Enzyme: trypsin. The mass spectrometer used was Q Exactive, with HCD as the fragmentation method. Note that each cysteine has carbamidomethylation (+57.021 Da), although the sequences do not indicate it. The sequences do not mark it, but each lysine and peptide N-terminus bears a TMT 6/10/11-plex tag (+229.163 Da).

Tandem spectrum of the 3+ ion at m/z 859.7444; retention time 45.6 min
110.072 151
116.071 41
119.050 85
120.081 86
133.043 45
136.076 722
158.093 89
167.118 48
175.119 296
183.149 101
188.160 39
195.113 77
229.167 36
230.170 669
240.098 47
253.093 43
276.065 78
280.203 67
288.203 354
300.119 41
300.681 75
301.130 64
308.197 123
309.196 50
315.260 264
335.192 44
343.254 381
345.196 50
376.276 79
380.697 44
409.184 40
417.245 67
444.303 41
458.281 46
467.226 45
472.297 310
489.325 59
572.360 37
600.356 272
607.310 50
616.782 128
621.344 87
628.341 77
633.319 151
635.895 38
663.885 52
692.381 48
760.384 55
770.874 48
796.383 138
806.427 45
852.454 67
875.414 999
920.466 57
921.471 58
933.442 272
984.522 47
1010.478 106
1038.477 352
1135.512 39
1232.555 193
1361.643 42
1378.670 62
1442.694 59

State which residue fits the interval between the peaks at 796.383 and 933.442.
The gap amounts to 137.059; the matching residue is histidine (H) at residue mass 137.059.

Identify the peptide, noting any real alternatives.
IEQCDYPPLPSDHYSEELR
Assignment confidence: secure

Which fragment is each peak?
{"110.072": "Imm-H", "133.043": "Imm-C(cam)", "136.076": "Imm-Y", "158.093": "y(1)-NH3", "167.118": "PP-CO internal", "175.119": "y(1)", "195.113": "PP internal", "230.170": "cleaved tag", "253.093": "DH internal", "276.065": "CD internal", "288.203": "y(2)", "300.119": "PSD internal", "301.130": "HY internal", "308.197": "PPL internal", "315.260": "a(1)", "343.254": "b(1)", "417.245": "y(3)", "444.303": "a(2)", "467.226": "y(7)²⁺", "472.297": "b(2)", "572.360": "a(3)", "600.356": "b(3)", "607.310": "PPLPSD internal", "616.782": "y(10)²⁺", "633.319": "y(5)", "760.384": "b(4)", "796.383": "y(6)", "875.414": "b(5)", "933.442": "y(7)", "1010.478": "a(6)", "1038.477": "b(6)", "1232.555": "y(10)"}